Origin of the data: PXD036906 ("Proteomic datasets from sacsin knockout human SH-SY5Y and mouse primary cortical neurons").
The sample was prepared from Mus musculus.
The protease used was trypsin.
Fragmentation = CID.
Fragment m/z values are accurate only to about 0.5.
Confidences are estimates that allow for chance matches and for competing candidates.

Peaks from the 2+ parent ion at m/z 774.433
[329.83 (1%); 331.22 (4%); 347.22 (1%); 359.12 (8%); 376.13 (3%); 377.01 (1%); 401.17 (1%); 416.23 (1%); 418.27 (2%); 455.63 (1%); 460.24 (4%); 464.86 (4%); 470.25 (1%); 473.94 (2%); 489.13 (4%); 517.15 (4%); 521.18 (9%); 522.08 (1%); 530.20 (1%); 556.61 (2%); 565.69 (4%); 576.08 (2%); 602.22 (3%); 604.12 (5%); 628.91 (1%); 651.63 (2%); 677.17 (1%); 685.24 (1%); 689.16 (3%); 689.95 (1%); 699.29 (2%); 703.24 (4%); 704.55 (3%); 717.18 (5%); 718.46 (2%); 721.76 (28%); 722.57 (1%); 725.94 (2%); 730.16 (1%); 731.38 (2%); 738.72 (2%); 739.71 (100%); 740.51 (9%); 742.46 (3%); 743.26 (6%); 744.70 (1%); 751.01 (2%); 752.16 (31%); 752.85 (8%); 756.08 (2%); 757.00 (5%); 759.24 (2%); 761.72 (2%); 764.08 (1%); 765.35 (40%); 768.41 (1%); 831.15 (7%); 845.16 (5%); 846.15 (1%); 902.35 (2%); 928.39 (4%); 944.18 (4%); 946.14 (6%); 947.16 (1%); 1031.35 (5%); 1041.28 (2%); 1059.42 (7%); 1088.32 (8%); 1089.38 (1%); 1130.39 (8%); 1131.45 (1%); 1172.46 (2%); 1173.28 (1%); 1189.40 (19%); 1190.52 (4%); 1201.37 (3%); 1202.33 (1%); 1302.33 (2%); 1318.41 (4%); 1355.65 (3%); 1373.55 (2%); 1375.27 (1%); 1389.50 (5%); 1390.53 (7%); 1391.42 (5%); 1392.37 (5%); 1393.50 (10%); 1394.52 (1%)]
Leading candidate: [TMT6plex]-ETGSIQTIAATAR
Chance of being right: 0.99
Lower-ranked matches: -
Formula: C62[13C]4H115N18[15N]O23
Matched intensity: 31%
Cleavages seen: 10 of 12
Protein: Melanoma-associated antigen D1 (Tro, Q6DIC6)
Location: 215-227
Measured neutral mass: 1546.851 Da
Order not shown by the fragments: T11-R13
Identified fragments:
359.12,b1
517.15,b3
576.08,a4
602.22,y6
604.12,b4
689.16,a5
703.24,y7
717.18,b5
765.35,prec-H2O^2
845.16,b6
846.15,b6+i
928.39,b7-H2O
946.14,b7
947.16,b7+i
1041.28,b8-H2O
1059.42,b8
1088.32,y11
1089.38,y11+i
1130.39,b9
1131.45,b9+i
1189.40,y12
1190.52,y12+i
1201.37,b10
1202.33,b10+i
1355.65,b12-H2O